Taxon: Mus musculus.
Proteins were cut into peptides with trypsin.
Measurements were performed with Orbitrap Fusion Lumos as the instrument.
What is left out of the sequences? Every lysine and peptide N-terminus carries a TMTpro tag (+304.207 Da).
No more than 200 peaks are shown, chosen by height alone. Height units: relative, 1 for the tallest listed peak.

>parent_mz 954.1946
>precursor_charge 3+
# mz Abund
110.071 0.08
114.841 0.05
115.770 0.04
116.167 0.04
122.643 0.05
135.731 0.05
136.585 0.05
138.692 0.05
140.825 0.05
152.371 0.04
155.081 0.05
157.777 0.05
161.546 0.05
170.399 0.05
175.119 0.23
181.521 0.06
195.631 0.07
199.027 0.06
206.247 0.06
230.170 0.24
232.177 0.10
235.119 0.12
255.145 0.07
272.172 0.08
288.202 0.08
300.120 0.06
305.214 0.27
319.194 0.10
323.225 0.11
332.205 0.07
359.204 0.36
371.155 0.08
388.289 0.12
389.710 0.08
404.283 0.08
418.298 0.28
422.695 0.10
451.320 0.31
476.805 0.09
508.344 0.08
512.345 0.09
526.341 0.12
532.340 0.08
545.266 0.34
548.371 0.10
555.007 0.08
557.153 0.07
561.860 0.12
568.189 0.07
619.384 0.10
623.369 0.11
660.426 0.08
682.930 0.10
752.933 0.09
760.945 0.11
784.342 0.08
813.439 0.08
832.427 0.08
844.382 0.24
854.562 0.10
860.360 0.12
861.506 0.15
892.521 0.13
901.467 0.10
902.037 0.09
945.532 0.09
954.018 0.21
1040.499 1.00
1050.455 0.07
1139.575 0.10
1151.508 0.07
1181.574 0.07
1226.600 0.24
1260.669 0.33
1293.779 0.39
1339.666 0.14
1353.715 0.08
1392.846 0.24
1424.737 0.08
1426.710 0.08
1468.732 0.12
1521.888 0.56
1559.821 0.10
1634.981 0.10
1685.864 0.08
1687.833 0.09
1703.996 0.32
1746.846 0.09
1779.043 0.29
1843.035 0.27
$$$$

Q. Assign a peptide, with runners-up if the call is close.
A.
#1 KQSVANGVEISVPVPSDADSPR [confident]

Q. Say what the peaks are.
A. 175.119 = y1 | 255.145 = y2-NH3 | 272.172 = y2 | 300.120 = PSD internal | 305.214 = tag ion | 359.204 = y3 | 371.155 = PSDA internal | 422.695 = y8++ | 476.805 = b3++ | 526.341 = b4++ | 545.266 = y5 | 561.860 = b5++ | 752.933 = b9-NH3++ | 844.382 = y8 | 861.506 = b11++ | 902.037 = b12-H2O++ | 1040.499 = y10 | 1139.575 = y11 | 1226.600 = y12 | 1293.779 = b7 | 1392.846 = b8 | 1468.732 = y14 | 1521.888 = b9 | 1634.981 = b10 | 1703.996 = b11-H2O

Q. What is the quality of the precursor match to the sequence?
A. Calc. m/z 954.1935, error +1.1 ppm.